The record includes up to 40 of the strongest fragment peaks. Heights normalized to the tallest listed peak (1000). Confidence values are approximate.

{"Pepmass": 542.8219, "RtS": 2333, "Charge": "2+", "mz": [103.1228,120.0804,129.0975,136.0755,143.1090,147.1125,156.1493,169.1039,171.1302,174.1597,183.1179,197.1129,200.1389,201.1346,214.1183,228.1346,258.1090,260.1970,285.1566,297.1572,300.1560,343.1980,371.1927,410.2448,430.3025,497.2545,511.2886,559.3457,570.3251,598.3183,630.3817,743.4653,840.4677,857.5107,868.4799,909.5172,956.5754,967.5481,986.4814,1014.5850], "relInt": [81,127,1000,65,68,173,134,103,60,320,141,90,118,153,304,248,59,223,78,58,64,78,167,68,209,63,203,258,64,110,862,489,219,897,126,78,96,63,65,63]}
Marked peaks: y1 +K = 147.11, y2 +I = 260.20, y4 +GI = 430.30, y5 +E = 559.35, y6 +A = 630.38, y7 +L = 743.47, y8 +N = 857.51, y9 +V = 956.58, b3 +GAV = 228.13, a3 = 200.14, int(VN) = 214.12, int(AEG) = 258.11, int(AVN) = 285.16, int(EGI) = 300.16, int(LAEG) = 371.19
Top candidate: GAVNLAEGIIK (firm)
Elemental formula: C48H85N13O15; Intensity explained: 54%; Backbone bonds with an ion: 8 of 10; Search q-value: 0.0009; Stretches of unproven order: G1-A2, G8-I9

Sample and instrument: Proteolysis was carried out with trypsin.